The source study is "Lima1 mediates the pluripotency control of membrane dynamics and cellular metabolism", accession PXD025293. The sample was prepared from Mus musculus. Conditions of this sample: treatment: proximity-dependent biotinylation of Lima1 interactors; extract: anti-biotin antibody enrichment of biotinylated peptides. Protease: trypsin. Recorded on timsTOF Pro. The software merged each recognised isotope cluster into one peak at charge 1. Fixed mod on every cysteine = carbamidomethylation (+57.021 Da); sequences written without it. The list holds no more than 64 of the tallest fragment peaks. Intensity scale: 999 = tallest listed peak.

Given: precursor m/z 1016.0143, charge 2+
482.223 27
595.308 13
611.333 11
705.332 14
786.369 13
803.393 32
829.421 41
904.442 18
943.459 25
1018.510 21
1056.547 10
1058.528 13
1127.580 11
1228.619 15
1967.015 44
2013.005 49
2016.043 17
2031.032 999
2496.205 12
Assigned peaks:
ion	m/z
y4	482.22
y5 +I	595.31
y7 +PH	829.42
y8 +N	943.46
y9 +L	1056.55
y10 +A	1127.58
y11 +T	1228.62
b7	803.39
b8 +T	904.44
b7-17	786.37
Matches:
1. NESLM(ox)LVTALNPHIGYDK | 0.90
Modifications: oxidation on M5
Theoretical neutral mass: 2030.0143 Da
Mass error: -0.1 ppm
Explained intensity: 15%
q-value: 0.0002
Peptide ends: one end was not made by the enzyme